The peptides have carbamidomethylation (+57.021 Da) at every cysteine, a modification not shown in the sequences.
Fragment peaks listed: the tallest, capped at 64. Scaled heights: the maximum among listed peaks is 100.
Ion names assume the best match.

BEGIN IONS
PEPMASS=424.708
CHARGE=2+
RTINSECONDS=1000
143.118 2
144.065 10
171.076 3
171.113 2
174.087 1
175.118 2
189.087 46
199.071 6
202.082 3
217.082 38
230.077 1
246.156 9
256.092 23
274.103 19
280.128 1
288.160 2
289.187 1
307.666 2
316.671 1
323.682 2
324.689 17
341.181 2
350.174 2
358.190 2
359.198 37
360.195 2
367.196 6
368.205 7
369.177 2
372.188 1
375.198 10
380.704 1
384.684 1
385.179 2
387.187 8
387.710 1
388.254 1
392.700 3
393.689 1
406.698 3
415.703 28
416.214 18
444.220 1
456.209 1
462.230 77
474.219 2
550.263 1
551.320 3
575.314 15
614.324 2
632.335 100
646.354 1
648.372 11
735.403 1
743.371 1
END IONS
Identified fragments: y1+ = 175.118 | y2+ = 246.156 | y3+ = 375.198 | y4+ = 462.230 | y5+ = 575.314 | y5++ = 288.160 | y6+ = 632.335 | y6++ = 316.671 | y7++ = 367.196 | b2+ = 217.082 | b3+ = 274.103 | b4+ = 387.187 | b5+ = 474.219 | y4-H2O+ = 444.220 | y6-H2O+ = 614.324 | y6-H2O++ = 307.666 | y7-H2O++ = 358.190 | b2-H2O+ = 199.071 | b3-H2O+ = 256.092 | b4-H2O+ = 369.177 | b5-H2O+ = 456.209 | a2+ = 189.087 | prec-H2O++ = 415.703 | internal GL-CO = 143.118 | internal GL = 171.113
Best hit: DTGLSEAR 99%
Modifications: none | Elemental formula: C33H57N11O15 | Share of listed intensity explained: 74% | Bond coverage: 7 of 7 | Order not fixed by the main ion series: none
Further peaks fit a co-eluting peptide: GGSPYVAAK (2+, m/z 425.23): b3+ = 202.082 | y3+ = 289.187 | y4+ = 388.254 | y5+ = 551.320 | y6+ = 648.372 | y7+ = 735.403

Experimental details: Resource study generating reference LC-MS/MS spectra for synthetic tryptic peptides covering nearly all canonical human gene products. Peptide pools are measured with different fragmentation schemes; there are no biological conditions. Conditions of this sample: run type: standard. Fragmentation technique: HCD. The peptides are synthetic standards.